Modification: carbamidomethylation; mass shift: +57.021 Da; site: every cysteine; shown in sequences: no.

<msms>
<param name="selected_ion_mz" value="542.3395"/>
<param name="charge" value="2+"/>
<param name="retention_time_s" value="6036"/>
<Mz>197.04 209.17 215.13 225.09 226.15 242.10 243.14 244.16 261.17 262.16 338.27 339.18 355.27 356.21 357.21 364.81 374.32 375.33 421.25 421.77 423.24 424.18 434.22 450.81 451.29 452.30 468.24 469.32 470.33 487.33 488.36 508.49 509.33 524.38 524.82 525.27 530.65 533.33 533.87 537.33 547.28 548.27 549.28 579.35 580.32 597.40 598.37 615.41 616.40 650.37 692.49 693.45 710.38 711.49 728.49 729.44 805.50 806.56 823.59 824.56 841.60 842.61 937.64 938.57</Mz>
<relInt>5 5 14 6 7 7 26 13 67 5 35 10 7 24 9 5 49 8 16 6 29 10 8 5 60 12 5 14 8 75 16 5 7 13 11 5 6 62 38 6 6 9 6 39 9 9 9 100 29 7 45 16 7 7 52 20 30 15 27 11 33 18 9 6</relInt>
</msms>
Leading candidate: ELLLQILNK (99%)
Elemental formula: C50H90N12O14
Calculated mass: 1082.6699 Da
Error: -5.1 ppm
Matched intensity: 74%
Bond coverage: 6 of 8
Protein: Uncharacterized protein (AB1Y20_010973, A0AB34IP25)
Location: 46-54
Taxon: Prymnesium parvum
Observed mass: 1082.664 Da
Identified fragments:
215.13 a2
225.09 b2-H2O
226.15 b2-NH3
243.14 b2
261.17 y2
338.27 b3-H2O
356.21 b3
364.81 y6²⁺
374.32 y3
375.33 y3 iso1
421.25 y7²⁺
451.29 b4-H2O
452.30 b4-H2O iso1
469.32 b4
487.33 y4
488.36 y4 iso1
533.33 precursor-H2O²⁺
579.35 b5-H2O
597.40 b5
615.41 y5
616.40 y5 iso1
692.49 b6-H2O
710.38 b6
728.49 y6
729.44 y6 iso1
805.50 b7-H2O
823.59 b7
841.60 y7
842.61 y7 iso1
937.64 b8 or y8-NH3

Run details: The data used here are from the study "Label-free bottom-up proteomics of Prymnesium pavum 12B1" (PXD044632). Organism(s): Prymnesium parvum. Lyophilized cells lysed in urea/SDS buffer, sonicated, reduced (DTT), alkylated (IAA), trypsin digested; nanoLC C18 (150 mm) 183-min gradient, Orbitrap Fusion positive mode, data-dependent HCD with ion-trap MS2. Sample conditions: strain: 12B1; material: lyophilized cell pellet; extract: tryptic peptides (urea/SDS lysate). Enzyme: trypsin. Which instrument and fragmentation? Orbitrap Fusion and CID. Fragment masses are of low resolution, good to about 0.5 m/z.